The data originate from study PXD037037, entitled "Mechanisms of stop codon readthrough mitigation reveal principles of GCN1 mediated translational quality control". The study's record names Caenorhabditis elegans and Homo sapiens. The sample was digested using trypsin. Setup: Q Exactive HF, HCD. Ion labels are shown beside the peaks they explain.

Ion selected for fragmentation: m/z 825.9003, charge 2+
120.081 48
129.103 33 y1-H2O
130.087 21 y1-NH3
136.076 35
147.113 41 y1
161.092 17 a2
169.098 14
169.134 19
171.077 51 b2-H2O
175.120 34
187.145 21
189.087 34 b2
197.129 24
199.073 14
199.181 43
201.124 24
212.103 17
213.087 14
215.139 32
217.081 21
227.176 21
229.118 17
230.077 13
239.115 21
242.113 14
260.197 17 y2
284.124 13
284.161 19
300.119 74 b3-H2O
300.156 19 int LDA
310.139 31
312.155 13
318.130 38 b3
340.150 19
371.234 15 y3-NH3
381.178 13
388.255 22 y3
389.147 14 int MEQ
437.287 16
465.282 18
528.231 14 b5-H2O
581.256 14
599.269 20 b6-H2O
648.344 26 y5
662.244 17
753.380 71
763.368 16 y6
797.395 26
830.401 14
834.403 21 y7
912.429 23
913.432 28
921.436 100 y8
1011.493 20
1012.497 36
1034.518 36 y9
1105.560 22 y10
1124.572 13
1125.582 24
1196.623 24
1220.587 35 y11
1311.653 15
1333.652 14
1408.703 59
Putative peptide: TSELDAISADMEQIK (prob. 99%)
PTMs: none | Theoretical neutral mass: 1649.7818 Da | Precursor error: +2.6 ppm | Explained intensity: 41% | Bond coverage: 12 of 14 | Protein match: Probable prefoldin subunit 4 (pfd-4, Q17435) | Order not fixed by the main ion series: T1-S2, M11-E12